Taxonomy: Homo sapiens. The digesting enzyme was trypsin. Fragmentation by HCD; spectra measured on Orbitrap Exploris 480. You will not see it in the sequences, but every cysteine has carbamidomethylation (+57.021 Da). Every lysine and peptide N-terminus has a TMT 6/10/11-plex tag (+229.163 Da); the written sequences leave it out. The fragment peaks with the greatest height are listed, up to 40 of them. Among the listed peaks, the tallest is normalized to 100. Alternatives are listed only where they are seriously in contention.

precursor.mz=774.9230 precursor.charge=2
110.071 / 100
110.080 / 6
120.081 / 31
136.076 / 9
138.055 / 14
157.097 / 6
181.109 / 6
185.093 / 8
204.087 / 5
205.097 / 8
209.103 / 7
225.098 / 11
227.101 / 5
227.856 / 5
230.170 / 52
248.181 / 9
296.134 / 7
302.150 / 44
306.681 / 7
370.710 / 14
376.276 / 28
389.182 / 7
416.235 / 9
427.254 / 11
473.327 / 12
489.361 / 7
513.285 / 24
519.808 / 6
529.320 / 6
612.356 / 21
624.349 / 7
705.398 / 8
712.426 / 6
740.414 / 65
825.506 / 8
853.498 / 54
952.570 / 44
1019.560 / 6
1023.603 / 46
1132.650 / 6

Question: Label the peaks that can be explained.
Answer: 205.10 y1 +W | 302.15 y2 +P | 389.18 y3 +S | 513.29 b3 +GPE | 612.36 b4 +V | 740.41 b5 +Q | 853.50 b6 +L | 952.57 b7 +V | 1023.60 b8 +A | 624.35 b10^2+ +HS | 825.51 a6 | 157.10 internal SP-CO | 181.11 internal AH-CO | 185.09 internal SP | 209.10 internal AH | 225.10 internal HS | 227.10 internal PE | 296.13 internal AHS | 110.07 immonium H | 230.17 tag ion

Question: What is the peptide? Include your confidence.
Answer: GPEVQLVAHSPW (confidence 0.99)

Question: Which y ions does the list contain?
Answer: y1, y2 and y3.

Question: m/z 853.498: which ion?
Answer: For m/z 853.498, the assignment is b6: the first 6 residues (GPEVQL), charge 1+.

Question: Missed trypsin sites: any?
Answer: Zero.